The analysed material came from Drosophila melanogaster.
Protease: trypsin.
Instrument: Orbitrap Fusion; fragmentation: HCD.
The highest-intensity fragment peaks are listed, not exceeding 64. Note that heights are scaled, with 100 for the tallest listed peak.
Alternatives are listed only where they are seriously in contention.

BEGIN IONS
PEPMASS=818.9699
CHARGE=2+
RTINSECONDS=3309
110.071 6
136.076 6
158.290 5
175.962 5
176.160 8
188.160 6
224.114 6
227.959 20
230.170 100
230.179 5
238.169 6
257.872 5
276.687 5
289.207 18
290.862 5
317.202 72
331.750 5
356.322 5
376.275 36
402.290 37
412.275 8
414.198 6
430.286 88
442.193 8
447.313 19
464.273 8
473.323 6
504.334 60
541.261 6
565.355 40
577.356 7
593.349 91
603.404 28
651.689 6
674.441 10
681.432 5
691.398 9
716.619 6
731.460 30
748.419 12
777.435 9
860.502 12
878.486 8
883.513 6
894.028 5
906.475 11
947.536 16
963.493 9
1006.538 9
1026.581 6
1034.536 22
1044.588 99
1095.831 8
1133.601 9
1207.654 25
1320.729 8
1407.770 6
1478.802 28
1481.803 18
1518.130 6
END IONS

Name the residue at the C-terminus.
Lysine [K].

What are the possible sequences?
  (+229.16)-SLYPSEGAVGAK(+229.16) - 99%

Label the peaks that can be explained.
y1 376.275 | y2 447.313 | y3 504.334 | y4 603.404 | y5 674.441 | y6 731.460 | y7 860.502 | y8 947.536 | y9 1044.588 | y10 1207.654 | y11 1320.729 | b1 317.202 | b2 430.286 | b3 593.349 | b5 777.435 | b6 906.475 | b7 963.493 | b8 1034.536 | b9 1133.601 | y9-H2O 1026.581 | b2-H2O 412.275 | a1 289.207 | a2 402.290 | a3 565.355 | a6 878.486 | a8 1006.538 | internal PSEGA 442.193 | internal PSEGAV 541.261 | imm. Y 136.076 | cleaved tag 230.170